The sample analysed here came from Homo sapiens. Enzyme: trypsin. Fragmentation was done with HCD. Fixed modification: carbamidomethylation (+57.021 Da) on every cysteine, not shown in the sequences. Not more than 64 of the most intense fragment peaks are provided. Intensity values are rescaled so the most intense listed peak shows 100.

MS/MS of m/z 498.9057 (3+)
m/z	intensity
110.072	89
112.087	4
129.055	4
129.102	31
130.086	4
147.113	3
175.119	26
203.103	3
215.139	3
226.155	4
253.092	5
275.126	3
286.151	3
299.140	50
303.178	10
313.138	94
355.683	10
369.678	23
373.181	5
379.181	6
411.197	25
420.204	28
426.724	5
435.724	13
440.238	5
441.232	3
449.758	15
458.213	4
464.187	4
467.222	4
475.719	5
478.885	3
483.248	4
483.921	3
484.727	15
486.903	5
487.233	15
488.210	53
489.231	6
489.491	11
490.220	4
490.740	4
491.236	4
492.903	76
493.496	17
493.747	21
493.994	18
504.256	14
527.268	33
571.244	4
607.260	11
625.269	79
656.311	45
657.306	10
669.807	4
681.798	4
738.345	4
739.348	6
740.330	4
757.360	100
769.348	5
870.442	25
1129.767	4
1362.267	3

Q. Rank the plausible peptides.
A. RSEDHLTESHQR
ID confidence: very strong
Next best: -

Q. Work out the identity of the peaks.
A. {"175.119": "y1", "303.178": "y2", "440.238": "y3", "527.268": "y4", "656.311": "y5", "757.360": "y6", "379.181": "y6^2+", "870.442": "y7", "435.724": "y7^2+", "504.256": "y8^2+", "669.807": "y11^2+", "373.181": "b3", "488.210": "b4", "625.269": "b5", "313.138": "b5^2+", "738.345": "b6", "369.678": "b6^2+", "420.204": "b7^2+", "484.727": "b8^2+", "286.151": "y2-NH3", "739.348": "y6-H2O", "740.330": "y6-NH3", "426.724": "y7-H2O^2+", "607.260": "b5-H2O", "411.197": "b7-H2O^2+", "475.719": "b8-H2O^2+", "492.903": "parent-H2O^3+", "215.139": "LT internal", "253.092": "DH internal", "467.222": "DHLT internal", "110.072": "imm. H", "112.087": "imm. R-NH3"}

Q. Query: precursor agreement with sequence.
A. Error -1.2 ppm vs. calculated m/z 498.9063.

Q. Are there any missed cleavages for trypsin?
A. n = 1; after R1.